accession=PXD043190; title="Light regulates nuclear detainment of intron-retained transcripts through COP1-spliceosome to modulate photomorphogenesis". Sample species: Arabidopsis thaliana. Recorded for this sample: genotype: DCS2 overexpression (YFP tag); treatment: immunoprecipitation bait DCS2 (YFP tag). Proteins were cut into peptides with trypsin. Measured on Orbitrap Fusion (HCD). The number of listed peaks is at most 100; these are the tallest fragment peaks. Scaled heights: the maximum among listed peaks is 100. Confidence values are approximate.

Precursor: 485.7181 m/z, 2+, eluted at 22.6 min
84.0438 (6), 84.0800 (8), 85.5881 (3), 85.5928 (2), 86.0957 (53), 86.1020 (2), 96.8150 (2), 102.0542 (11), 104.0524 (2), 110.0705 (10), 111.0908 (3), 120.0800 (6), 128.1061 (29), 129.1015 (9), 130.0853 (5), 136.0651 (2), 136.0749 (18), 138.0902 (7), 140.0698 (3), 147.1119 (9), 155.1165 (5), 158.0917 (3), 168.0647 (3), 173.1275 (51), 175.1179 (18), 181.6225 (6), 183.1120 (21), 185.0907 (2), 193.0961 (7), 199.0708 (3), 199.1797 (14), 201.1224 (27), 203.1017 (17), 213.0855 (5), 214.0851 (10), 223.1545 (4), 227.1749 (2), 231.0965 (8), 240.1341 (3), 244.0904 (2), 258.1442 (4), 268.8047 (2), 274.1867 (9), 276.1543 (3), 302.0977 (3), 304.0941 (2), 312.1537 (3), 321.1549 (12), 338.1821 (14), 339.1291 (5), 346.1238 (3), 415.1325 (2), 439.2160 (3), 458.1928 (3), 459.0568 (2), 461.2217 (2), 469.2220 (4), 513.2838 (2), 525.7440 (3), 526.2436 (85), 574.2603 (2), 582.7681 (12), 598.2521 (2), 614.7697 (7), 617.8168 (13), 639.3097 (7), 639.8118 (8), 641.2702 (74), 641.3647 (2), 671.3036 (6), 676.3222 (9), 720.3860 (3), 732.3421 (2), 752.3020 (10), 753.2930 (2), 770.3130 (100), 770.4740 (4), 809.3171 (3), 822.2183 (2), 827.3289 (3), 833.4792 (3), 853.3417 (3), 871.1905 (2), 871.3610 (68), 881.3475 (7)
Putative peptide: VTEDGMYR
Certainty: 99%
Molecular formula: C40H63N11O15S
Calculated mass: 969.4226 Da
Share of listed intensity explained: 62%
Cleavages seen: 7 of 7
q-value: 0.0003
Neutral mass: 969.422 Da
Fragment assignments: 84.0438 is imm. E-H2O | 102.0542 is imm. E | 104.0524 is imm. M | 136.0749 is imm. Y | 158.0917 is y1-NH3 | 173.1275 is a2 | 175.1179 is y1 | 183.1120 is b2-H2O | 201.1224 is b2 | 203.1017 is int. TE-CO | 213.0855 is int. TE-H2O | 231.0965 is int. TE | 302.0977 is int. EDG | 304.0941 is int. DGM | 312.1537 is b3-H2O | 321.1549 is y2-NH3 | 338.1821 is y2 | 346.1238 is int. TED | 469.2220 is y3 | 526.2436 is y4 | 641.2702 is y5 | 752.3020 is y6-H2O | 753.2930 is y6-NH3 | 770.3130 is y6 | 853.3417 is y7-H2O | 871.3610 is y7